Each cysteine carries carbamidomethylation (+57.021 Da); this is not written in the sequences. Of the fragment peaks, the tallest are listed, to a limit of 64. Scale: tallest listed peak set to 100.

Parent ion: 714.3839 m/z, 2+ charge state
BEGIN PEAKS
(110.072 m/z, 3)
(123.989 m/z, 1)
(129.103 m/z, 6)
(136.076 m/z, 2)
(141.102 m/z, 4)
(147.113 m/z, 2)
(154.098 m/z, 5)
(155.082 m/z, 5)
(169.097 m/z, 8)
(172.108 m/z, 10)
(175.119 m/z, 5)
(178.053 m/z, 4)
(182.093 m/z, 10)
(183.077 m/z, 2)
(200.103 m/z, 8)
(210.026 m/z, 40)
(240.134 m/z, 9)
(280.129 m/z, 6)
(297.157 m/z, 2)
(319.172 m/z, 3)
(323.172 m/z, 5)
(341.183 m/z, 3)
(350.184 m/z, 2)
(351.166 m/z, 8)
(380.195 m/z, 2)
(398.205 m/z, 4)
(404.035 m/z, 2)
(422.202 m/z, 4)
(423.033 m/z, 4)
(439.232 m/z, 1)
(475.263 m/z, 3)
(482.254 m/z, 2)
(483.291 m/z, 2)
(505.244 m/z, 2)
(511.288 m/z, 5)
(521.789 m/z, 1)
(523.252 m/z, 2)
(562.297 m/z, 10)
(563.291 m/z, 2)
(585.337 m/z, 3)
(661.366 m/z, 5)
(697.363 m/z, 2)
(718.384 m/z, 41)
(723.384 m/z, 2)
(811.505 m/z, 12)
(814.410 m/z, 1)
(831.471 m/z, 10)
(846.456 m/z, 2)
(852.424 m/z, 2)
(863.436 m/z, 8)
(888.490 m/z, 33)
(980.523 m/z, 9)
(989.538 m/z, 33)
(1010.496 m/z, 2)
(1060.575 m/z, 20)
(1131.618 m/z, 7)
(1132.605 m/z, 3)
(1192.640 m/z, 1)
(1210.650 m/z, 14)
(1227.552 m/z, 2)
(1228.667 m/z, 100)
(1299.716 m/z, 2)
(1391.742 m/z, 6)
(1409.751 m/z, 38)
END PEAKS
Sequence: QAPAATGIGVSGVGSR
Estimated probability: 0.70
Precursor neutral mass: 1426.753 Da
Marked peaks: int AP-CO (141.102), int AP (169.097), a2 (172.108), y1 (175.119), b2-H2O (182.093), b2-NH3 (183.077), b2 (200.103), int APA (240.134), b3-NH3 (280.129), b3 (297.157), y3 (319.172), int PAAT (341.183), b4-H2O (350.184), b4-NH3 (351.166), int PAATG (398.205), b5-NH3 (422.202), b5 (439.232), y5 (475.263), int PAATGI (511.288), y12-H2O++ (521.789), b6-NH3 (523.252), y6 (562.297), y7 (661.366), y8 (718.384), y9 (831.471), y10 (888.490), y11 (989.538), y12 (1060.575), y13 (1131.618), y14-H2O (1210.650), y14 (1228.667)

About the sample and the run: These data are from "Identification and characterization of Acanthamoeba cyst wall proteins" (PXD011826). The sample analysed here came from Acanthamoeba castellanii str. Neff. Proteomic identification of cyst wall proteins of Acanthamoeba castellanii from purified mature cyst walls. Biological replicates were digested in solution or in gel with trypsin or chymotrypsin and analysed by LC-MS/MS to identify lectin families. The sample: strain: Neff; material: purified mature cyst walls. Proteolysis was carried out with trypsin.